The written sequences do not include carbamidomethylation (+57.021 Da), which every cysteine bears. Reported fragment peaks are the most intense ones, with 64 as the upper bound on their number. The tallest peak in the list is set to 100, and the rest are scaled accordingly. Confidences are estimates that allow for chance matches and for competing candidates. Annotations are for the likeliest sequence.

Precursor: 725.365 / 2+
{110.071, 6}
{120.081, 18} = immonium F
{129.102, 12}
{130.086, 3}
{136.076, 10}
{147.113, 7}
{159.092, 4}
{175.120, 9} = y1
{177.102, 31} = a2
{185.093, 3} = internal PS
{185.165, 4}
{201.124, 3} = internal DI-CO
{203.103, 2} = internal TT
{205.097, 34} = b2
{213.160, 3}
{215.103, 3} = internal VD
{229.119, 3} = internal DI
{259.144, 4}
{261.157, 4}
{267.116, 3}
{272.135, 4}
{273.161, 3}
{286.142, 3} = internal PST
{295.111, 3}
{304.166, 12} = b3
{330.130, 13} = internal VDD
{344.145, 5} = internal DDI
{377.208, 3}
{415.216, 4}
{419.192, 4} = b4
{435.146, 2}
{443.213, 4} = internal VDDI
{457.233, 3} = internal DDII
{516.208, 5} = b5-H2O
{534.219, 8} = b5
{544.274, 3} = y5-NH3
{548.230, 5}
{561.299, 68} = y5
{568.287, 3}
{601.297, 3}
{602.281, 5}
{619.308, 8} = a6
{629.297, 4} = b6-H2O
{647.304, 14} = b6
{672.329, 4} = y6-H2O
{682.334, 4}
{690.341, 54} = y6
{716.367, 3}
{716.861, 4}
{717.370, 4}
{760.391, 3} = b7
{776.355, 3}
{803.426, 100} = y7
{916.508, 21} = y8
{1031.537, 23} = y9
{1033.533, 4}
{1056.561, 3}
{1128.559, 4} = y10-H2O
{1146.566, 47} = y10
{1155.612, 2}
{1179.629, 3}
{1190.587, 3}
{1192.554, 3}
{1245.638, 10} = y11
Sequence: GFVDDIIEPSTTR - 99%
Modified residues: none | Chemical formula: C63H100N16O23 | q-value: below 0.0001

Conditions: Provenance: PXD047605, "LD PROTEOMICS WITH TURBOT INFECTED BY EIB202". Species sampled: Scophthalmus maximus. The sample: material: liver lipid droplets; time: 48 hours post-injection; treatment: PBS injection (control). Proteolysis: trypsin. Spectra were recorded on Q Exactive HF using HCD fragmentation.